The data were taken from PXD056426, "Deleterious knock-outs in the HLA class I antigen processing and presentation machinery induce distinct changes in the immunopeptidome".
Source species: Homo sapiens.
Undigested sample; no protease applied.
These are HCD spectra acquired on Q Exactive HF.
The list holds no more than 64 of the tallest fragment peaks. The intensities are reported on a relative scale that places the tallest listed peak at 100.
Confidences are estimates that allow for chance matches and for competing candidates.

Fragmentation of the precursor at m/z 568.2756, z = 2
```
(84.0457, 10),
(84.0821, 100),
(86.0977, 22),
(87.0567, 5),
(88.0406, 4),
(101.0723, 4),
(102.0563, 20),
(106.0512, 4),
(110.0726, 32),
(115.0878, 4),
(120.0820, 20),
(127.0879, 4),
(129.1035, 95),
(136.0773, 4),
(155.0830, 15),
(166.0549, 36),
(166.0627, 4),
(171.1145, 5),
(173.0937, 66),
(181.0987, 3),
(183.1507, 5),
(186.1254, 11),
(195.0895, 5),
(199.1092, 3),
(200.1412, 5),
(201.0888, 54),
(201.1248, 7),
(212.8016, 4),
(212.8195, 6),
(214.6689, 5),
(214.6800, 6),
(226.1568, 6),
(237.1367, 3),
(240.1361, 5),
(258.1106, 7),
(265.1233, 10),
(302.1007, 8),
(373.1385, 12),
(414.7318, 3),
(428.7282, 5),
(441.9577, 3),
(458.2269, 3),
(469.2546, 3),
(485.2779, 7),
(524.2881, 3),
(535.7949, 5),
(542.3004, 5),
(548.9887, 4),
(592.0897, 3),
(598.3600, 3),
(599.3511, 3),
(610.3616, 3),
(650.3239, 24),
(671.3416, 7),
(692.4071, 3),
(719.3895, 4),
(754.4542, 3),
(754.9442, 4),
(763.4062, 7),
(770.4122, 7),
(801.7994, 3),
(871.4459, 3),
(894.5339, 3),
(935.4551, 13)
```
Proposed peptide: AEGDIGKAEVM(+15.99)
Assignment confidence: confident
Other contenders: n/a
PTMs: oxidation on M11; Calculated monoisotopic mass: 1134.5227 Da; Precursor error: +12.3 ppm; Matched intensity: 53%; Bonds covered: 7 of 10; Source protein: Very large A-kinase anchor protein (CRYBG3, Q68DQ2); Location: 1722-1732; Species: Homo sapiens; Measured neutral mass: 1134.537 Da; Order taken from the database: A1-E2, G6-K7, A8-E9
Marked peaks: 166.05 -> y1, 265.12 -> y2, 650.32 -> y6, 763.41 -> y7, 935.46 -> y9, 201.09 -> b2, 258.11 -> b3, 373.14 -> b4, 671.34 -> b7, 201.12 -> y2-CH4SO, 173.09 -> a2, 302.10 -> EGD internal, 84.05 -> Imm-E-H2O, 84.08 -> Imm-K-NH3, 86.10 -> Imm-L/I, 88.04 -> Imm-D, 102.06 -> Imm-E